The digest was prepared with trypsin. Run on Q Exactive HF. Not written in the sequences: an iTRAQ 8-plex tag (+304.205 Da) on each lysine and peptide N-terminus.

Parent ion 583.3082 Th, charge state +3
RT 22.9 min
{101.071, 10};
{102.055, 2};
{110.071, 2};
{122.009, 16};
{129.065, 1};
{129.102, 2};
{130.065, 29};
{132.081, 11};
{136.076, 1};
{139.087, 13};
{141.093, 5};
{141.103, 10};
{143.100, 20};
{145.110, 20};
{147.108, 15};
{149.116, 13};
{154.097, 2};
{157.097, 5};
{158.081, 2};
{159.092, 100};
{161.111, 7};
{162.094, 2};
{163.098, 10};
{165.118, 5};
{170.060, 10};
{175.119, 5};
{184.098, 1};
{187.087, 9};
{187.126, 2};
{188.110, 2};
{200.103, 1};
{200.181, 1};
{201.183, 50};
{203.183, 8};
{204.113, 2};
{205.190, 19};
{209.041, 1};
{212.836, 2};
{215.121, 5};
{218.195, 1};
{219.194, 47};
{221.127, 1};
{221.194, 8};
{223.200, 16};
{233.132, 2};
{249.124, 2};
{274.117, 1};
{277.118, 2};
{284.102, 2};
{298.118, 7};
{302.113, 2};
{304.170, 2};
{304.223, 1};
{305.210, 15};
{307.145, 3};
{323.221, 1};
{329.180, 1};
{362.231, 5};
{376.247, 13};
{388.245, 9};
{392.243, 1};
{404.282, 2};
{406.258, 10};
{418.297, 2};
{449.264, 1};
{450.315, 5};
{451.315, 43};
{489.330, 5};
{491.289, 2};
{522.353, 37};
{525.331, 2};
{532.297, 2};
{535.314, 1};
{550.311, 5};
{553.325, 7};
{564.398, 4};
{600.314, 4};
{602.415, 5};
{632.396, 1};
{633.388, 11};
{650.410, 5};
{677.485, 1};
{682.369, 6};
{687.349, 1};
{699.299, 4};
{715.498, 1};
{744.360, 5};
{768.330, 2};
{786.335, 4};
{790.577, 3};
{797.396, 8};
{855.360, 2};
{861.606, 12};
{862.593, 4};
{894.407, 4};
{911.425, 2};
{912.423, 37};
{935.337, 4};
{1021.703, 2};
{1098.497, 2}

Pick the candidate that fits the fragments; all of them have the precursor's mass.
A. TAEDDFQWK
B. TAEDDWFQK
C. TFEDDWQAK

Best fit: C

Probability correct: 99%
Peaks accounted for: 101.071 Imm-Q, 102.055 Imm-E, 159.092 Imm-W, 305.210 whole tag, 406.258 b1, 451.315 y1, 522.353 y2, 525.331 a2, 535.314 b2-H2O, 553.325 b2, 632.396 y3-H2O, 633.388 y3-NH3, 650.410 y3, 682.369 b3, 797.396 b4, 894.407 b5-H2O, 912.423 b5, 1098.497 b6